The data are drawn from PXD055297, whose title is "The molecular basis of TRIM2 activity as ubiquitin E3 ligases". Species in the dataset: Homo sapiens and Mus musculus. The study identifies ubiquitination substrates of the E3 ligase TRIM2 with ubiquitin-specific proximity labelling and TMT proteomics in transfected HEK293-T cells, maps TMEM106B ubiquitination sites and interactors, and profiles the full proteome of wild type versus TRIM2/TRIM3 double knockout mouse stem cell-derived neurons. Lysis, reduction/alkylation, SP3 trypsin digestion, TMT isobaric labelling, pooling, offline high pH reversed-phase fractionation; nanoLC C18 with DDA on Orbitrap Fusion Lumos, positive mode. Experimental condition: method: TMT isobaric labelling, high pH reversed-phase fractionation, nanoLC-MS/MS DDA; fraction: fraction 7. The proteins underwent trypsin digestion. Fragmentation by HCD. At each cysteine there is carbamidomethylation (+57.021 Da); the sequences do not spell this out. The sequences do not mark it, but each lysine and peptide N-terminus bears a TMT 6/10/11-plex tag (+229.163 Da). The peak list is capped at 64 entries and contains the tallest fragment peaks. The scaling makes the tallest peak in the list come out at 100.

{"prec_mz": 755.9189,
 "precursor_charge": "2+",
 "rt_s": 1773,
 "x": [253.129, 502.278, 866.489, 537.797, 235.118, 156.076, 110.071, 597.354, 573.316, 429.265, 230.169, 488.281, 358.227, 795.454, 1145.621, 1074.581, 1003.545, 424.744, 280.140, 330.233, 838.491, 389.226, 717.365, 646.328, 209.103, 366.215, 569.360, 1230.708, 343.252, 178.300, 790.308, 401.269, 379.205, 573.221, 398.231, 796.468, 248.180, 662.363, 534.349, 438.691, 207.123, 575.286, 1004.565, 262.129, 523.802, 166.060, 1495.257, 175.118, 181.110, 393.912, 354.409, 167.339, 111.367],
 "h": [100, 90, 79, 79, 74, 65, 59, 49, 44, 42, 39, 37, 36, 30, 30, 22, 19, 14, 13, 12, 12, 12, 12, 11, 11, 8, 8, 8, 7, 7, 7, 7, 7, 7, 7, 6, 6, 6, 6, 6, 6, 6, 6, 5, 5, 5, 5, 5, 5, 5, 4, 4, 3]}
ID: QAPAPTAHAALPH (99%)
Mods: only the fixed ones | Formula: C65[13C]4H108N19[15N]O18 | Calculated monoisotopic mass: 1509.8255 Da | Mass error: -1.5 ppm | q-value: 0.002 | Taxon: Mus musculus | Measured neutral mass: 1509.823 Da | Termini: one end was not made by the enzyme | Stretches of unproven order: P3-A4, P5-T6
Ion assignments: {"110.071": "immonium H", "156.076": "y1", "209.103": "int. AH", "230.169": "intact tag", "235.118": "y2-18", "253.129": "y2", "280.140": "int. AHA", "330.233": "a1", "358.227": "b1", "366.215": "y3", "401.269": "a2", "429.265": "b2", "502.278": "b8^2", "537.797": "b9^2", "569.360": "a4", "573.316": "b10^2", "597.354": "b4", "795.454": "b6", "838.491": "a7", "866.489": "b7", "1003.545": "b8", "1074.581": "b9", "1145.621": "b10"}